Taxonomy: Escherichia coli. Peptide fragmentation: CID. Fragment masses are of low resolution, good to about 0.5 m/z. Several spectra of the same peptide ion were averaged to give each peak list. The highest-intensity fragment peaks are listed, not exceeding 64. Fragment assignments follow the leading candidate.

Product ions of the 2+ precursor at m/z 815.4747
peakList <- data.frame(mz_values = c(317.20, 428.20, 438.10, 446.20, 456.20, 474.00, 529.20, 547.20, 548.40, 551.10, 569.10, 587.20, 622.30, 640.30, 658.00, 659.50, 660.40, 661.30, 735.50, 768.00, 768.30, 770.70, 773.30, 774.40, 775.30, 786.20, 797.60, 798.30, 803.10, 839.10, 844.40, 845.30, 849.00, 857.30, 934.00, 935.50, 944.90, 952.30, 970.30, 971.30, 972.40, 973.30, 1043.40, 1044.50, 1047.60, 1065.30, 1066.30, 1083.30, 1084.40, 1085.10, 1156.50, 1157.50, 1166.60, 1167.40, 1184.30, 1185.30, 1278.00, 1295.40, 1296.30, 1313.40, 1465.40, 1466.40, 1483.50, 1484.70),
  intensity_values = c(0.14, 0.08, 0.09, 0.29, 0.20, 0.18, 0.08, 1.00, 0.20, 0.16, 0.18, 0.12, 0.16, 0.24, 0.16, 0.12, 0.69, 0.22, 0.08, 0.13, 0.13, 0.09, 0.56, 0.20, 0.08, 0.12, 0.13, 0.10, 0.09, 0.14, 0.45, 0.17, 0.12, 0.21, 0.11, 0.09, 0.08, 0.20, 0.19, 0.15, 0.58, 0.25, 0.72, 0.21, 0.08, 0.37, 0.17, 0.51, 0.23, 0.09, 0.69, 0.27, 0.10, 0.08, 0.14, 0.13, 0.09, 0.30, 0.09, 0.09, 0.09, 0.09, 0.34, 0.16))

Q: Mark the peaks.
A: 317.20 [y3 +GLK] | 446.20 [y4 +E] | 547.20 [y5 +T] | 660.40 [y6 +I] | 773.30 [y7 +I] | 844.40 [y8 +A] | 972.40 [y9 +Q] | 1043.40 [y10 +A] | 1156.50 [y11 +L] | 474.00 [b5] | 587.20 [b6 +L] | 658.00 [b7 +A] | 786.20 [b8 +Q] | 857.30 [b9 +A] | 970.30 [b10 +I] | 1083.30 [b11 +I] | 1313.40 [b13 +TE] | 1483.50 [b15 +GL] | 428.20 [y4-H2O] | 529.20 [y5-H2O] | 456.20 [b5-H2O] | 569.10 [b6-H2O] | 640.30 [b7-H2O] | 768.30 [b8-H2O] | 952.30 [b10-H2O] | 1166.60 [b12-H2O] | 661.30 [y6 iso1] | 774.40 [y7 iso1] | 845.30 [y8 iso1] | 971.30 [b10 iso1] | 973.30 [y9 iso1] | 1044.50 [y10 iso1] | 1084.40 [b11 iso1] | 1157.50 [y11 iso1] | 1167.40 [b12-H2O iso1] | 1484.70 [b15 iso1]

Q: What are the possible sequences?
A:
1) TTATVLAQAIITEGLK [99%]

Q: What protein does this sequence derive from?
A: Chaperonin GroEL (groEL, P0A6F5), residues 90 to 105.

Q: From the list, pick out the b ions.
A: b5, b6, b7, b8, b9, b10, b11, b13 and b15.

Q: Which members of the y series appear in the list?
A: y3, y4, y5, y6, y7, y8, y9, y10 and y11.